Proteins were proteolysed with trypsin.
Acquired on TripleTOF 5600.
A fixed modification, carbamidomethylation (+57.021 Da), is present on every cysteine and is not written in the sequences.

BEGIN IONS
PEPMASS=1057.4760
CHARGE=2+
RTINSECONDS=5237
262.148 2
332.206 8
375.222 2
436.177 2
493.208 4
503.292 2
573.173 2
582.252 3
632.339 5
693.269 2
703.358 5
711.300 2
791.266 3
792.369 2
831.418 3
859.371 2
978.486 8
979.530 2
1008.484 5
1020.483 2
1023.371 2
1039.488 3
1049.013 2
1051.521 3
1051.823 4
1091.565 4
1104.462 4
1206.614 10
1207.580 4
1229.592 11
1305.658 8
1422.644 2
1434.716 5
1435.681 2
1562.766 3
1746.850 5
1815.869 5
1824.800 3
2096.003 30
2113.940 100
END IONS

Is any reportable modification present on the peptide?
Yes; phosphorylation on S3.

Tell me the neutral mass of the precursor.
The neutral mass is 2112.937 Da, from (m/z − 1.00728) × 2.

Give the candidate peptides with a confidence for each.
EAS[+79.9663]PSGAEVDLFQAEQLDK
Confidence: fairly high

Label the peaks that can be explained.
ion	m/z
y3	375.222
y4	503.292
b7-H3PO4	582.252
y6	703.358
b8-H3PO4	711.300
b8-H2O	791.266
y7	831.418
y8	978.486
parent-H3PO4^2	1008.484
b10	1023.371
y9	1091.565
y10	1206.614
y11	1305.658
y12	1434.716
y14	1562.766
y16	1746.850
y17-H3PO4	1815.869
parent	2113.940

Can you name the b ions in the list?
b10.

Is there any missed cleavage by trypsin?
None were missed.

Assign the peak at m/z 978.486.
m/z: 978.486 | Ion: y8 | Description: the last 8 residues (FQAEQLDK), charge 1+